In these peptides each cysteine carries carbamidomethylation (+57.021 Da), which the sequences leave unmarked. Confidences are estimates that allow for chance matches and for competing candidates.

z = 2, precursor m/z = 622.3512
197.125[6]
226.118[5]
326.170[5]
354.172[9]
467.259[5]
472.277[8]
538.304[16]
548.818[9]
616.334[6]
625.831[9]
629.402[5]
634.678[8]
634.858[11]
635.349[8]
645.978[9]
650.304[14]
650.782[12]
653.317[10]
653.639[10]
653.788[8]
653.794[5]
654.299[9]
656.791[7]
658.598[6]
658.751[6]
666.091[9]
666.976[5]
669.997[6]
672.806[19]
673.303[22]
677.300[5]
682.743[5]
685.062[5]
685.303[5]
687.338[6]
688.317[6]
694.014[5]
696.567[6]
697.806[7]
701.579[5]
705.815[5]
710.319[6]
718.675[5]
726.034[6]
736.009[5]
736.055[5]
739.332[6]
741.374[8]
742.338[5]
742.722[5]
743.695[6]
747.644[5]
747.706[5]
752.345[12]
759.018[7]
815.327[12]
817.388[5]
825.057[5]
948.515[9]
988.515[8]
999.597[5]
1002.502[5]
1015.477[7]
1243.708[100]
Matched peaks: 629.402 (y5); 999.597 (y8); 548.818 (y9^2); 1243.708 (prec)
Hits:
* FPQEIIDLIR (0.90)
PTMs: none | Molecular formula: C58H94N14O16 | Monoisotopic mass: 1242.6972 Da | Intensity explained: 21% | Cleavages seen: 3 of 9

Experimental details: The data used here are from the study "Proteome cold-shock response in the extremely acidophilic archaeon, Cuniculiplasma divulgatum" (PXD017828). The sample material stems from Cuniculiplasma divulgatum. Experimental condition: strain: S5 (JCM 30642T); material: cells; medium: modified DSMZ medium 88. Proteolytic enzyme: trypsin.